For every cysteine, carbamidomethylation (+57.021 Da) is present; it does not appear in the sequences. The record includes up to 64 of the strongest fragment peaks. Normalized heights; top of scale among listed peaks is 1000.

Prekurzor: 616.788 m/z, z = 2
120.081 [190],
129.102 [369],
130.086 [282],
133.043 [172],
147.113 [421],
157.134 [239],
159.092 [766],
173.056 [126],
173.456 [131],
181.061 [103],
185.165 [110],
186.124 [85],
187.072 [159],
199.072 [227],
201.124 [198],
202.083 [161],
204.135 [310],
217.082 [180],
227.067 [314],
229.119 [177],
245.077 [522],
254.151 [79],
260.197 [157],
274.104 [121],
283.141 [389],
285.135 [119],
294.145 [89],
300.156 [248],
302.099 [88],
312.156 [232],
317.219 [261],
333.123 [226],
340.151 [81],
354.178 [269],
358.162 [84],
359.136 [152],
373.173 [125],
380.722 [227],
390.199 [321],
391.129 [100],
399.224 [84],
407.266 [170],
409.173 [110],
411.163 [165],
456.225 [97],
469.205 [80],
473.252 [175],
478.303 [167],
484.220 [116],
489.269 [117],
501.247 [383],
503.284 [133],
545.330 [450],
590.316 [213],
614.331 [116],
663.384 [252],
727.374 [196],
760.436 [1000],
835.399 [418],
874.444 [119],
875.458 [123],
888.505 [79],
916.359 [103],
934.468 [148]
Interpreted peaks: 147.11 is y1; 204.14 is y2; 317.22 is y3; 489.27 is y5; 590.32 is y6; 727.37 is y7; 874.44 is y8; 173.06 is b2; 359.14 is b3; 916.36 is b8; 129.10 is y1-H2O; 130.09 is y1-NH3; 186.12 is y2-H2O; 274.10 is TGD internal; 411.16 is HTGD internal; 120.08 is F immonium; 159.09 is W immonium
Possible peptides: {"DGWFHTGDLGK": "secure, 99%"}
Chemical formula: C56H77N15O17
Cleavages seen: 8 of 10
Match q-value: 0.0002
Measured neutral mass: 1231.561 Da
Probably mixed in: EDIDPGQAFIK [z=2] - 245.08 is b2; 260.20 is y2; 358.16 is b3; 407.27 is y3; 478.30 is y4; 663.38 is y6; 760.44 is y7; 875.46 is y8

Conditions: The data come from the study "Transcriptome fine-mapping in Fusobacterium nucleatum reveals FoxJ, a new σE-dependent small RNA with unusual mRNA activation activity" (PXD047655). Source organism: Fusobacterium nucleatum subsp. nucleatum ATCC 23726. Recorded for this sample: strain: ATCC 23726; material: cells; genome: NZ_CP028109.1. Proteins were cut into peptides with trypsin. Which instrument and fragmentation? Orbitrap Fusion and HCD.